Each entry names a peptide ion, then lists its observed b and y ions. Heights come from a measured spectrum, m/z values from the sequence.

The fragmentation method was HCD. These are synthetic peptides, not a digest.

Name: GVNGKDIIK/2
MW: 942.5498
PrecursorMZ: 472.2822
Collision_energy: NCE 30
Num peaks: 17
147.113 599 y1
157.097 400 b2
260.197 150 y2
271.140 70 b3
328.162 40 b4
337.216 50 y6^2+
373.281 140 y3
394.237 659 y7^2+
443.771 110 y8^2+
456.257 40 b5
488.308 150 y4
571.283 210 b6
616.403 80 y5
673.424 480 y6
684.367 390 b7
787.467 999 y7
797.452 160 b8

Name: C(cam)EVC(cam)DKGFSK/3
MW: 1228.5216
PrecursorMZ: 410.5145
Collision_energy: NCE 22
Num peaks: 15
147.113 90 y1
234.145 50 y2
283.668 60 y5^2+
290.081 180 b2
341.182 80 y6^2+
389.149 50 b3
421.197 549 y7^2+
438.235 170 y4
470.731 999 y8^2+
535.253 310 y9^2+
542.215 40 b9^2+
549.180 20 b4
664.207 40 b5
681.357 50 y6
841.387 40 y7

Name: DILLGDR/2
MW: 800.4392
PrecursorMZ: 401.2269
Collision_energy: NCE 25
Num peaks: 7
175.119 70 y1
229.118 390 b2
287.171 60 y5^2+
342.202 140 b3
347.167 350 y3
460.251 529 y4
573.336 999 y5

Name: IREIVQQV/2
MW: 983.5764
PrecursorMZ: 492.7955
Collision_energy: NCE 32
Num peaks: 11
118.086 140 y1
246.145 100 y2
270.192 40 b2
306.197 40 b5^2+
370.227 80 b6^2+
399.235 90 b3
434.256 30 b7^2+
512.319 450 b4
611.388 999 b5
739.446 749 b6
867.505 160 b7

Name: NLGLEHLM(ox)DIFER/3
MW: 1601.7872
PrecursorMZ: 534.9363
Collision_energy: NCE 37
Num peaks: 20
175.119 694 y1
226.119 97 y3^2+
228.134 389 b2
285.156 83 b3
304.162 166 y2
451.230 833 y3
470.234 42 y7^2+
520.247 28 b9^2+
538.763 680 y8^2+
564.314 999 y4
603.285 125 y9^2+
659.827 83 y10^2+
679.341 791 y5
688.337 444 y11^2+
744.879 42 y12^2+
826.376 486 y6
939.460 375 y7
1076.519 111 y8
1152.572 28 b10
1205.562 28 y9

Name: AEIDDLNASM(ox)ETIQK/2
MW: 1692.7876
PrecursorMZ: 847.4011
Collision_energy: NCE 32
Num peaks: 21
147.113 150 y1
201.087 999 b2
275.171 260 y2
314.171 140 b3
388.255 200 y3
429.198 90 b4
489.303 340 y4
544.225 230 b5
618.346 190 y5
657.309 50 b6
765.381 160 y6
771.352 40 b7
842.389 80 b8
852.413 539 y7
923.450 420 y8
929.421 10 b9
1037.493 629 y9
1150.577 190 y10
1265.604 180 y11
1380.631 270 y12
1493.715 50 y13

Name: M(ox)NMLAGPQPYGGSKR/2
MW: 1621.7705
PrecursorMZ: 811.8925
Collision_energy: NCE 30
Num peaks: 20
175.119 94 y1
262.086 453 b2
303.214 16 y2
393.126 671 b3
447.267 16 y4
504.289 109 y5
506.210 172 b4
523.773 47 y10^2+
559.291 62 y11^2+
577.247 125 b5
615.833 31 y12^2+
634.269 31 b6
681.353 94 y13^2+
764.405 484 y7
859.380 47 b8
989.516 453 y9
1046.538 999 y10
1117.575 749 y11
1230.659 328 y12
1361.699 94 y13

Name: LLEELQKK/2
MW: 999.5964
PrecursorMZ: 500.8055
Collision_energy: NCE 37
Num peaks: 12
147.113 130 y1
227.175 370 b2
275.208 420 y2
356.218 40 b3
387.721 40 y6^2+
403.266 180 y3
444.263 170 y7^2+
485.261 90 b4
516.350 300 y4
645.393 370 y5
774.436 999 y6
887.520 340 y7

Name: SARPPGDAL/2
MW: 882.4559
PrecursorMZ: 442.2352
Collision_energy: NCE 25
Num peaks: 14
132.102 460 y1
159.076 80 b2
203.139 180 y2
315.178 200 b3
318.166 10 y3
341.169 120 b7^2+
376.688 330 b8^2+
412.230 20 b4
472.240 20 y5
566.305 70 b6
569.293 130 y6
681.331 919 b7
725.394 140 y7
752.369 999 b8

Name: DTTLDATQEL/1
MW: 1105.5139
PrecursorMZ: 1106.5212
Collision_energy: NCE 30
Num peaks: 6
132.102 305 y1
318.130 999 b3
431.214 555 b4
546.241 749 b5
617.278 916 b6
718.325 721 b7

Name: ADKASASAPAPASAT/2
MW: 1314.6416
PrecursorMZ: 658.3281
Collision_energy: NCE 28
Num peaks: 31
120.066 120 y1
187.071 10 b2
191.103 170 y2
278.135 90 y3
315.166 40 b3
349.172 20 y4
386.203 110 b4
400.201 30 b9^2+
435.719 60 b10^2+
446.225 999 y5
473.235 150 b5
484.246 150 b11^2+
517.262 50 y6
519.764 160 b12^2+
544.273 200 b6
563.280 180 b13^2+
598.799 200 b14^2+
614.314 450 y7
631.305 200 b7
685.352 160 y8
702.342 410 b8
772.384 40 y9
799.394 90 b9
843.421 30 y10
870.432 839 b10
930.453 20 y11
967.484 20 b11
1001.490 20 y12
1038.521 280 b12
1125.553 180 b13
1196.591 40 b14